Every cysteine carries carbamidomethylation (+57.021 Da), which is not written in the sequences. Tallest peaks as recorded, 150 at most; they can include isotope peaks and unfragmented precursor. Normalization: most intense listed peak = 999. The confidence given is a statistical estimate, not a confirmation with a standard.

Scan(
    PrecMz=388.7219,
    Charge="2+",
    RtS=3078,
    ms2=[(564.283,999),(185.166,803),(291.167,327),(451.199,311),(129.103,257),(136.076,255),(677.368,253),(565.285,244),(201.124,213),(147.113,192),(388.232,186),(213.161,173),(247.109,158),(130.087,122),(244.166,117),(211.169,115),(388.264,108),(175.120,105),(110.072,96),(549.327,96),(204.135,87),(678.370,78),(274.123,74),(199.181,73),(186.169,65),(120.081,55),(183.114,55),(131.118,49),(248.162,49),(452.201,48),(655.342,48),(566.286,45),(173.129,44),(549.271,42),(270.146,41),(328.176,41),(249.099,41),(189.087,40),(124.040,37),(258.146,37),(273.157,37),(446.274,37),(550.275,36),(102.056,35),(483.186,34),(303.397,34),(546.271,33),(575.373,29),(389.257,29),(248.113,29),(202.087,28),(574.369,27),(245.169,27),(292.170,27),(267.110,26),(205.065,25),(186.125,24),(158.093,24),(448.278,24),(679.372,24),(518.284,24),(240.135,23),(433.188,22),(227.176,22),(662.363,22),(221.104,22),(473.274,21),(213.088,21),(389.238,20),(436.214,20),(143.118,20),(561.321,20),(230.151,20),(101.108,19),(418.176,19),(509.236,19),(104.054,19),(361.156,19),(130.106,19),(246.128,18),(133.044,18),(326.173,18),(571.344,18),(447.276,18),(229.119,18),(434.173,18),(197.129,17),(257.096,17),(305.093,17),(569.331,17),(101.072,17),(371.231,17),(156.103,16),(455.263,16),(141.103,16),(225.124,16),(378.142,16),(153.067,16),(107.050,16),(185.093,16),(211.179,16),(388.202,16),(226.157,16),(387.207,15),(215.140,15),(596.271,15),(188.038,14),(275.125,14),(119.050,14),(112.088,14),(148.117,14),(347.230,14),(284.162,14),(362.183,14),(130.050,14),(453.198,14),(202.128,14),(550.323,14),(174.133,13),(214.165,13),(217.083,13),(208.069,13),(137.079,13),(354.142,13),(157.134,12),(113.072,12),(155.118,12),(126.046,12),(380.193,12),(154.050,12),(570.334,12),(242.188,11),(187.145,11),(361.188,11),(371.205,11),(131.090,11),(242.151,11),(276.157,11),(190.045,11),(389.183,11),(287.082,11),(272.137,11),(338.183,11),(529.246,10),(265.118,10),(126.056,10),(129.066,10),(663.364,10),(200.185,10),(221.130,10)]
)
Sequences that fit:
#1 VILCSGK	0.99
Molecular formula: C33H61N9O10S; Error: +3.9 ppm; Explained intensity: 56%; Species: Drosophila melanogaster; Order taken from the database: none
Peaks accounted for:
| m/z | ion |
|---|---|
| 147.113 | y1 |
| 204.135 | y2 |
| 291.167 | y3 |
| 451.199 | y4 |
| 564.283 | y5 |
| 677.368 | y6 |
| 213.161 | b2 |
| 129.103 | y1-H2O |
| 130.087 | y1-NH3 |
| 186.125 | y2-H2O |
| 273.157 | y3-H2O |
| 433.188 | y4-H2O |
| 434.173 | y4-NH3 |
| 546.271 | y5-H2O |
| 185.166 | a2 |
| 199.181 | int. IL-CO |
| 227.176 | int. IL |
| 246.128 | int. LC-CO |
| 274.123 | int. LC |
| 287.082 | int. CSG-H2O |
| 305.093 | int. CSG |
| 361.156 | int. LCS |
| 387.207 | int. ILC |
| 418.176 | int. LCSG |
| 101.108 | K immonium |
| 133.044 | C(cam) immonium |
| 130.106 | y1-H2O M+1 |
| 131.090 | y1-NH3 M+1 |
| 148.117 | y1 M+1 |
| 186.169 | a2 M+1 |
| 200.185 | int. IL-CO M+1 |
| 214.165 | b2 M+1 |
| 275.125 | int. LC M+1 |
| 292.170 | y3 M+1 |
| 452.201 | y4 M+1 |
| 565.285 | y5 M+1 |
| 566.286 | y5 M+2 |
| 678.370 | y6 M+1 |
| 679.372 | y6 M+2 |

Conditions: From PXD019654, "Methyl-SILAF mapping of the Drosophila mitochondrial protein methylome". organism=Drosophila melanogaster. The protein sample was treated with trypsin for digestion. The experiment used HCD for fragmentation.